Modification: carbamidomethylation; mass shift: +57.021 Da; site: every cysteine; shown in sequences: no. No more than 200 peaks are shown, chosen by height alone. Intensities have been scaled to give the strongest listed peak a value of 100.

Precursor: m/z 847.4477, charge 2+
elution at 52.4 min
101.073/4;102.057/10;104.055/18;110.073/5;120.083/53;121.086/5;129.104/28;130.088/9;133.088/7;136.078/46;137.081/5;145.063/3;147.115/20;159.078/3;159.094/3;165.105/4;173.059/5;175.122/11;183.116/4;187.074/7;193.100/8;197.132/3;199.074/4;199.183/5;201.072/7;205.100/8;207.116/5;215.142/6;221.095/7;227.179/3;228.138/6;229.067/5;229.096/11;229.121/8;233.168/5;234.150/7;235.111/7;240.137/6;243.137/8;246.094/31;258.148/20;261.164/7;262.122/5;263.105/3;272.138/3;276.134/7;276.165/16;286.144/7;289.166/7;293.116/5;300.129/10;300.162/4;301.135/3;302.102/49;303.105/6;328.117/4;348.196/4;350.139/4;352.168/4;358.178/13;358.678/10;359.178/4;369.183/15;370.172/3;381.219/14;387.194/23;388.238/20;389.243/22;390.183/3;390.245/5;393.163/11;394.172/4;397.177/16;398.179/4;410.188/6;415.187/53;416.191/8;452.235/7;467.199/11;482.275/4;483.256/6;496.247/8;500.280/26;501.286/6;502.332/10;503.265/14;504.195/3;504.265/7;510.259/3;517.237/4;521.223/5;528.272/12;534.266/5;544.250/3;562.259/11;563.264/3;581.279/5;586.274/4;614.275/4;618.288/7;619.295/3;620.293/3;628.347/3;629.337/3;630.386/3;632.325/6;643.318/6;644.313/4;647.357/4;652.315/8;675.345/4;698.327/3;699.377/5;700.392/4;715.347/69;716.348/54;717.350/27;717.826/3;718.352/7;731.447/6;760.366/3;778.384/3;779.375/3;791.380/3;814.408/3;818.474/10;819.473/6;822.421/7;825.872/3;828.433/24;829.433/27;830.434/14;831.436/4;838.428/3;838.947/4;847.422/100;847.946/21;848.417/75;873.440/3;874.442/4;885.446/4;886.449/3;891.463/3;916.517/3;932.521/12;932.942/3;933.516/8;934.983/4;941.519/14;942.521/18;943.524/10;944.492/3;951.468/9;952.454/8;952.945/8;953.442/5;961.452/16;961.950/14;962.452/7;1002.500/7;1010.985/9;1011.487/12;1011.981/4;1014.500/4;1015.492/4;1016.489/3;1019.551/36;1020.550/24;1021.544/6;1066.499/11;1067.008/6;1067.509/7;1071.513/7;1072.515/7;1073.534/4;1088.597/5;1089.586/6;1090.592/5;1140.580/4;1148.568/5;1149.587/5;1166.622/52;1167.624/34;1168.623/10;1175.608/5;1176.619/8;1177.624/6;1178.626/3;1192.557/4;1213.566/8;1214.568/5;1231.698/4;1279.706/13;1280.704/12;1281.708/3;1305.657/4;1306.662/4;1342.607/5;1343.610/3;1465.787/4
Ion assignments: 120.08 -> Imm-F | 415.19 -> b4 | 1166.62 -> y10 | 302.10 -> internal-N(deam)GE | 1019.55 -> y9 | 1167.62 -> y10 isotope | 129.10 -> y1-18 | 500.28 -> a5 | 1020.55 -> y9 isotope | 387.19 -> a4 | 389.24 -> y3 | 258.15 -> a3 | 147.12 -> y1 | 397.18 -> b4-18 | 1279.71 -> y11 | 932.52 -> y8 | 528.27 -> b5 | 1280.70 -> y11 isotope | 818.47 -> y7 | 102.06 -> Imm-E | 502.33 -> y4 | 1168.62 -> y10 2nd isotope | 130.09 -> y1-17 | 229.12 -> b2 | 933.52 -> y8 isotope | 416.19 -> b4 isotope | 286.14 -> b3 | 303.11 -> internal-N(deam)GE isotope | 819.47 -> y7 isotope | 501.29 -> a5 isotope | 731.45 -> y6 | 1149.59 -> y10-17 | 121.09 -> Imm-F isotope | 390.25 -> y3 isotope | 1305.66 -> b12 | 101.07 -> Imm-Q | 1192.56 -> b11 | 348.20 -> internal-IFS | 1306.66 -> b12 isotope | 675.35 -> b6 | 300.16 -> internal-GEI | 398.18 -> b4-18 isotope | 1465.79 -> y13 | 1281.71 -> y11 2nd isotope | 630.39 -> y5 | 510.26 -> b5-18
Assignment: LN(deam)GEIFSNSTQLIEK, 0.98
Modifications: deamidation on N2
Calculated mass: 1692.8570 Da
Precursor error: +14.1 ppm
Explained intensity: 33%
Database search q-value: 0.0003
Protein match: Nucleoside 2-deoxyribosyltransferase (CKN69_07070, A0A7Z8G4I3)
Protein positions: 140-154
Organism: Carnobacterium divergens
Measured neutral mass: 1692.881 Da

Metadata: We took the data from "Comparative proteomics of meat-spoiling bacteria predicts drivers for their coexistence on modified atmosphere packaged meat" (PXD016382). Sample details: material: bacterial cells; medium: meat simulation medium; time: exponential growth phase. The proteins underwent trypsin digestion. Recorded with HCD fragmentation (instrument: Q Exactive HF-X).